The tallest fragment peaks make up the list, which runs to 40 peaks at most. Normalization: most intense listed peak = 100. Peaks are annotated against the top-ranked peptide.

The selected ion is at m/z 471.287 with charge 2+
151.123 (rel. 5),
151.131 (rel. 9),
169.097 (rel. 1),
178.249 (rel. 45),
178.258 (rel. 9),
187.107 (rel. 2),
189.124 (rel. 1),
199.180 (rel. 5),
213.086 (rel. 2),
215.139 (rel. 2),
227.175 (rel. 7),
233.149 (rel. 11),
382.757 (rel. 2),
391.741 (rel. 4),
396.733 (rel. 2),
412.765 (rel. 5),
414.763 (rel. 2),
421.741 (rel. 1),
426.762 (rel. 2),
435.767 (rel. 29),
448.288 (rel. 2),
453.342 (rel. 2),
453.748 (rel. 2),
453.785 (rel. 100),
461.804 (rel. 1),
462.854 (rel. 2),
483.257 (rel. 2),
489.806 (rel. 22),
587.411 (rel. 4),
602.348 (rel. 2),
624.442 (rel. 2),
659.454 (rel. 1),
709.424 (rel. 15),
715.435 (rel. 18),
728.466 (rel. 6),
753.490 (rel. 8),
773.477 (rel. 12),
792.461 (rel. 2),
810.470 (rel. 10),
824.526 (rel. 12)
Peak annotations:
  233.149 y2
  587.411 y5
  773.477 y7
  435.767 y8 2+
  169.097 b2
  483.257 b5
  709.424 b7
  810.470 b8
  215.139 y2-H2O
  426.762 y8-H2O 2+
  792.461 b8-H2O
  396.733 b8-H2O 2+
Possible sequences:
1. APDAKLITL (confidence 99%)
Elemental formula: C43H76N10O13 | Theoretical neutral mass: 940.5593 Da | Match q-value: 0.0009 | Protein match: Krev interaction trapped protein 1 (KRIT1, O00522) | Residues: 546-554 | Taxon: Homo sapiens | Observed mass: 940.559 Da

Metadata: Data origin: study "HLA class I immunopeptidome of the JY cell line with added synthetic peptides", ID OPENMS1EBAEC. The sample analysed here came from Homo sapiens. No protease was added before measurement. Precursors were fragmented using CID.